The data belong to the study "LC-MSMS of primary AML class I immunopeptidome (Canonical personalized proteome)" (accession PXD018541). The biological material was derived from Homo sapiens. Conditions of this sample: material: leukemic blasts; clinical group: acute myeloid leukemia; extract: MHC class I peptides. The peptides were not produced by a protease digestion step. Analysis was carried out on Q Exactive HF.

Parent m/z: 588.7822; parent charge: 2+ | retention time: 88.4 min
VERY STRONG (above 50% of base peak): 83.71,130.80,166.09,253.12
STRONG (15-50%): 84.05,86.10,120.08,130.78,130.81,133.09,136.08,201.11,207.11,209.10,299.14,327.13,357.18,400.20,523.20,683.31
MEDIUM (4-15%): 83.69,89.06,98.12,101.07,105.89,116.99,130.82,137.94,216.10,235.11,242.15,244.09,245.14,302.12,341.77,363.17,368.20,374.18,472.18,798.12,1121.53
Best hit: YYLNEIQSF, confident
Modifications: none
Molecular formula: C56H77N11O17
Monoisotopic mass: 1175.5499 Da
Mass error: -0.0 ppm
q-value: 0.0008
Protein: Speriolin-like protein (SPATC1L, Q9H0A9)
Protein positions: 178-186
Organism: Homo sapiens
Interpreted peaks: [(84.05, "Imm-E-H2O"), (86.10, "Imm-L/I"), (101.07, "Imm-Q"), (120.08, "Imm-F"), (136.08, "Imm-Y"), (166.09, "y1"), (216.10, "internal-QS"), (235.11, "y2-H2O"), (242.15, "internal-IQ"), (244.09, "internal-NE"), (253.12, "y2"), (299.14, "a2"), (327.13, "b2"), (357.18, "internal-LNE"), (363.17, "y3-H2O"), (683.31, "b5")]